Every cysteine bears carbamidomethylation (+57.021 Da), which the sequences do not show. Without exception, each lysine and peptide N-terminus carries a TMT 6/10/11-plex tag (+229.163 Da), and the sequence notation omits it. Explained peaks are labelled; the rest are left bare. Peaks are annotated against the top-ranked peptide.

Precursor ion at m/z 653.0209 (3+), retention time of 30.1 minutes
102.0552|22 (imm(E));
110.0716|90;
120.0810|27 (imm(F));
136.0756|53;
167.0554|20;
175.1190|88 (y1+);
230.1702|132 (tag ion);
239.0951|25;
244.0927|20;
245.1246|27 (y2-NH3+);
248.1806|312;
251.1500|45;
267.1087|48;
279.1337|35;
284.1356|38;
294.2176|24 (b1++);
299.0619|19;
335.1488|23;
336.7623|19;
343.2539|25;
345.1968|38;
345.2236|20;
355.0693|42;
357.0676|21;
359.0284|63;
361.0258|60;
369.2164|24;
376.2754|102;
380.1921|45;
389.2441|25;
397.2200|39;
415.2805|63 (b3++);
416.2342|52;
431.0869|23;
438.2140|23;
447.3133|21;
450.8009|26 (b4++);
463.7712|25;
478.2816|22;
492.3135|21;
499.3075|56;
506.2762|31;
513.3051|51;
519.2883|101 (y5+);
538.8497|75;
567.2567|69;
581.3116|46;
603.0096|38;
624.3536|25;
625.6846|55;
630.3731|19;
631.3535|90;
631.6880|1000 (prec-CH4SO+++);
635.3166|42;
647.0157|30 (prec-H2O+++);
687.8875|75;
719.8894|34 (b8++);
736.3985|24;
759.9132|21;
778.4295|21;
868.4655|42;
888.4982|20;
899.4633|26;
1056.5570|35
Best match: KIEAM[Oxidation]FEDGSISR 90%
PTMs: oxidation on M5
Formula: C79[13C]8H143N19[15N]2O27S
Intensity explained: 41%
Backbone bonds with an ion: 5 of 12
Species: Oceanidesulfovibrio marinus
Residues whose order the peaks leave open: I2-E3, M5-D8, G9-S12

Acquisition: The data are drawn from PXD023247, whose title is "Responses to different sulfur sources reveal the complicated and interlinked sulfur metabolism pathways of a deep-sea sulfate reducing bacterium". The sample was sourced from Oceanidesulfovibrio marinus. Sample conditions: run type: fraction series; strain: CS1; material: cells. Proteins were digested with trypsin. Mass spectrometer: Q Exactive Plus. Fragmentation method: HCD.